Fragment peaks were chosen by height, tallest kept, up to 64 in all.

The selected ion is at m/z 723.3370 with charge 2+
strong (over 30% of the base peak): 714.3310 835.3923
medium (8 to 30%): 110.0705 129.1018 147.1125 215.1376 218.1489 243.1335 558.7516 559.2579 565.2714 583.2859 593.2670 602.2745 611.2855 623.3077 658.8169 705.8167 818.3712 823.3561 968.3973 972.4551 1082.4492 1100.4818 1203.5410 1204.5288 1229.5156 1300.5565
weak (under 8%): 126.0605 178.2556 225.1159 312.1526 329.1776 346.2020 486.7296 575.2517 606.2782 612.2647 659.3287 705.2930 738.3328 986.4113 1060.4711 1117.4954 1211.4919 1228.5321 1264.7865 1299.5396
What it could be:
1) ELSGSHPDYNQAK (prob. 99%)
Error: +0.8 ppm; Explained intensity: 82%; Cleavages seen: 11 of 12
Fragment ions:
147.1125 y1
218.1489 y2
346.2020 y3
623.3077 y5
738.3328 y6
835.3923 y7
972.4551 y8
486.7296 y8++
558.7516 y10++
1203.5410 y11
602.2745 y11++
658.8169 y12++
243.1335 b2
611.2855 b6
823.3561 b8
986.4113 b9
1100.4818 b10
1228.5321 b11
1299.5396 b12
129.1018 y1-H2O
329.1776 y3-NH3
606.2782 y5-NH3
818.3712 y7-NH3
312.1526 b3-H2O
593.2670 b6-H2O
968.3973 b9-H2O
1082.4492 b10-H2O
1211.4919 b11-NH3
215.1376 a2
583.2859 a6
714.3310 parent-H2O++
110.0705 imm(H)
559.2579 y10++ M+1

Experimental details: Experimental condition: organism: Saccharomyces cerevisiae. The protease used was trypsin. Fragmentation: HCD.